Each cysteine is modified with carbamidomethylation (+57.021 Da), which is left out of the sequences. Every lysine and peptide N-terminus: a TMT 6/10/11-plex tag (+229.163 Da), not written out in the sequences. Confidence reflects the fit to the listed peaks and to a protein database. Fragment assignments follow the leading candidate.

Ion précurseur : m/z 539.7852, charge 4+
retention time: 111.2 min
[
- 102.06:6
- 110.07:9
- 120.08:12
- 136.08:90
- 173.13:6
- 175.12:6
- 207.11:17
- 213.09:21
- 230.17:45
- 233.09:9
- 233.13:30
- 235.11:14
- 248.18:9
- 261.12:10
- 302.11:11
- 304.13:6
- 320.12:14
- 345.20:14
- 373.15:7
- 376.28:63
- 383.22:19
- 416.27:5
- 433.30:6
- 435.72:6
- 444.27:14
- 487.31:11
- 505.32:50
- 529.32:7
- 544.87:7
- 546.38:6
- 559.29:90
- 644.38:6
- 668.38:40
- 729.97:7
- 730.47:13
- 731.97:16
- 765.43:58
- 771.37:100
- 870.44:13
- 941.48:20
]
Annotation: 376.28 y1 +K | 505.32 y2 +E | 668.38 y3 +Y | 765.43 y4 +P | 383.22 y4^2 | 345.20 b1 +D | 444.27 b2 +V | 559.29 b3 +D | 771.37 b5 +PD | 870.44 b6 +V | 941.48 b7 +A | 487.31 y2-H2O | 416.27 a2 | 207.11 internal AY-CO | 213.09 internal DP | 233.13 internal PY-CO | 235.11 internal AY | 261.12 internal PY | 102.06 imm E | 136.08 imm Y | 230.17 tag ion
Match: DVDPDVAYSSIPYEK [99%]
PTMs: only the fixed ones
Chemical formula: C92[13C]8H152N18[15N]2O32
Error: +1.2 ppm
Bond coverage: 10 of 14
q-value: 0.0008
Protein: Leukotriene A-4 hydrolase (Lta4h, P24527)
Protein positions: 372-386
Observed mass: 2155.112 Da

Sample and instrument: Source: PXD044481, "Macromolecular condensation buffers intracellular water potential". Sampled organism(s): Mus musculus. Conditions of this sample: material: primary lung fibroblasts; tmt channels: control, hypoosmotic, hyperosmotic, low temperature, high temperature (duplicates) mixed in one run. Proteolysis was carried out with trypsin. Instrument: Q Exactive; fragmentation: HCD.